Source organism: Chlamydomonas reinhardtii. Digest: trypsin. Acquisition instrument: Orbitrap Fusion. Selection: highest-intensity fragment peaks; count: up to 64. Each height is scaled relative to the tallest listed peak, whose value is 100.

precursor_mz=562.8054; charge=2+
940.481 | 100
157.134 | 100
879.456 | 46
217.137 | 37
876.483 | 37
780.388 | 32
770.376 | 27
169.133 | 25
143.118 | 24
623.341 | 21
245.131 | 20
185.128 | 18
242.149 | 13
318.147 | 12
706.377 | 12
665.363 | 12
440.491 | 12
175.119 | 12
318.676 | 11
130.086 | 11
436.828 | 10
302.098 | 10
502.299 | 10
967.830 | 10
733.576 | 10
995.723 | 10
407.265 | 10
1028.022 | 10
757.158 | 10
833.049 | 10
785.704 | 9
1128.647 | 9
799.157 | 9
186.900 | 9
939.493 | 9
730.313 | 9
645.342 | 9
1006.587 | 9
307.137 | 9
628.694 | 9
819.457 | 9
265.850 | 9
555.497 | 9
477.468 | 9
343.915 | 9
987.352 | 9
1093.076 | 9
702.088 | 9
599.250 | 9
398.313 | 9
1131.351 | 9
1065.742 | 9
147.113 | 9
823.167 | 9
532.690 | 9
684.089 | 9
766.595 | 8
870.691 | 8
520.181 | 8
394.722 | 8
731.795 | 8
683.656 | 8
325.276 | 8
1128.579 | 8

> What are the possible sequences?
AIGIM(+15.99)TDFLK - 99%

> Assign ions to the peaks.
940.48: y8+, 157.13: a2+, 876.48: y8-CH4SO+, 770.38: y6+, 623.34: y5+, 185.13: b2+, 242.15: b3+, 318.15: GIM(+15.99) internal, 706.38: y6-CH4SO+, 130.09: y1-NH3+, 407.27: y3+, 819.46: y7-CH4SO+, 147.11: y1+